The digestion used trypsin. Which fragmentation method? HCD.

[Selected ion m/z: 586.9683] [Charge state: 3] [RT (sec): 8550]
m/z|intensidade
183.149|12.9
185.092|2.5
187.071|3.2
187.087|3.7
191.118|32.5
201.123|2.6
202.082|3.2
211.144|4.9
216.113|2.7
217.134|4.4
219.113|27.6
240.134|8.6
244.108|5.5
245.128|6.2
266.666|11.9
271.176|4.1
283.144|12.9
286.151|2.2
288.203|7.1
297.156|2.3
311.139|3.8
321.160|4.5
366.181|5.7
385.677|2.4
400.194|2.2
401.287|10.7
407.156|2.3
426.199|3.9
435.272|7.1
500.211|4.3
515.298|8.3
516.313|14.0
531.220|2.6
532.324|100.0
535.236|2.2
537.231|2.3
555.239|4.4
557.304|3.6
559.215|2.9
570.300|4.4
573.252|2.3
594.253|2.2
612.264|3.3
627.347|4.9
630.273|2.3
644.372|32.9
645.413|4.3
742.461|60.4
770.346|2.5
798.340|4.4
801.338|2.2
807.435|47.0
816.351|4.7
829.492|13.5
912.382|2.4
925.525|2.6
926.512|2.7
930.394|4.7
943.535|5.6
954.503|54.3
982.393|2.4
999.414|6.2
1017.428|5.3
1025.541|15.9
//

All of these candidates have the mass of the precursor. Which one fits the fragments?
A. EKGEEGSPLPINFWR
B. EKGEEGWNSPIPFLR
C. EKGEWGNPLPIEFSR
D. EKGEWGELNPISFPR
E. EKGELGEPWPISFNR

Selected: B, EKGEEGWNSPIPFLR. b and y ions matched in the spectrum: 2 for A, 13 for B, 1 for C, 2 for D and 0 for E.

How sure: 90%
Fragment annotation: 183.149: int(PI-CO), 185.092: int(SP), 187.071: int(GE), 202.082: int(NS), 211.144: int(PI), 216.113: int(GW-CO), 217.134: int(PF-CO), 240.134: b2-H2O, 244.108: int(GW), 245.128: int(PF), 266.666: y4++, 271.176: y2-NH3, 288.203: y2, 297.156: b3-H2O, 426.199: b4-H2O, 435.272: y3, 500.211: b9-H2O++, 515.298: y4-NH3, 532.324: y4, 555.239: b5-H2O, 573.252: b5, 612.264: b6-H2O, 630.273: b6, 645.413: y5, 742.461: y6, 798.340: b7-H2O, 816.351: b7, 829.492: y7, 912.382: b8-H2O, 925.525: y8-H2O, 926.512: y8-NH3, 930.394: b8, 943.535: y8, 999.414: b9-H2O, 1017.428: b9
Probable co-eluting peptide: FAFYQDILR, charge 2, m/z 586.81; its peaks: 219.113: b2, 366.181: b3, 401.287: y3, 516.313: y4, 644.372: y5, 807.435: y6, 954.503: y7, 1025.541: y8